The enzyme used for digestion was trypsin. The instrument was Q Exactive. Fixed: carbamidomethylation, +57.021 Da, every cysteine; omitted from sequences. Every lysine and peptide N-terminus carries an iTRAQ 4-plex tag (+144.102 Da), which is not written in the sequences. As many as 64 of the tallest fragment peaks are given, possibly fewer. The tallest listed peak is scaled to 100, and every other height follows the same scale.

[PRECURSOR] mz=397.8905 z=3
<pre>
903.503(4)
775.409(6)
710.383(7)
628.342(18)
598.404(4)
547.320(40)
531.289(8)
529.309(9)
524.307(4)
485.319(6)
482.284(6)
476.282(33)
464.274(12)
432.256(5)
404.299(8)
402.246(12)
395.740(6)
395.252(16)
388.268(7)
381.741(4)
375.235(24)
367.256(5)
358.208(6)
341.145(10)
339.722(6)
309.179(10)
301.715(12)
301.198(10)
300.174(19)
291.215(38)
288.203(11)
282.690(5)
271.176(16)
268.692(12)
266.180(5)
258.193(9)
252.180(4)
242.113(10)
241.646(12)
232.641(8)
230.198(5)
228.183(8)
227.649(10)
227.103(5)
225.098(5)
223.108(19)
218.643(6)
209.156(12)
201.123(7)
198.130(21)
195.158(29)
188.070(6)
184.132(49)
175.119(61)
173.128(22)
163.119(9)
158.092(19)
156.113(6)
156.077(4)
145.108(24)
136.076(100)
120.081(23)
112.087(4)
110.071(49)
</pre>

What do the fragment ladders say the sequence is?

The precursor at m/z 397.8905 with charge 3+ has a neutral mass of 1190.650 Da.

y ladder (C-terminus first), start = water + proton (19.018):
y1 175.119: +156.101 = R
y2 288.203: +113.084 = L/I
y3 375.235: +87.032 = S
y4 476.282: +101.047 = T
y5 547.320: +71.038 = A
y6 710.383: +163.063 = Y
Spacing between the final y ion and MH+: 481.27 = residues left unassigned

b series, N-terminal residue first, counted from a proton (1.007):
b1 258.193: +257.186 = L/I with the terminal +144.10
b2 395.252: +137.059 = H
b3 482.284: +87.032 = S

The spectrum matches LHSYATSIR, whose calculated mass is 1190.653 Da. The mass differences alone cannot distinguish L from I.

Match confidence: secure
Peaks accounted for:
* 175.12 = y1
* 288.20 = y2
* 375.24 = y3
* 476.28 = y4
* 547.32 = y5
* 710.38 = y6
* 258.19 = b1
* 395.25 = b2
* 198.13 = b2++
* 482.28 = b3
* 241.65 = b3++
* 158.09 = y1-NH3
* 271.18 = y2-NH3
* 358.21 = y3-NH3
* 529.31 = y5-H2O
* 464.27 = b3-H2O
* 232.64 = b3-H2O++
* 230.20 = a1
* 367.26 = a2
* 173.13 = int. SI-CO
* 201.12 = int. SI
* 225.10 = int. HS
* 110.07 = immonium H
* 112.09 = immonium R-NH3
* 136.08 = immonium Y
* 145.11 = tag ion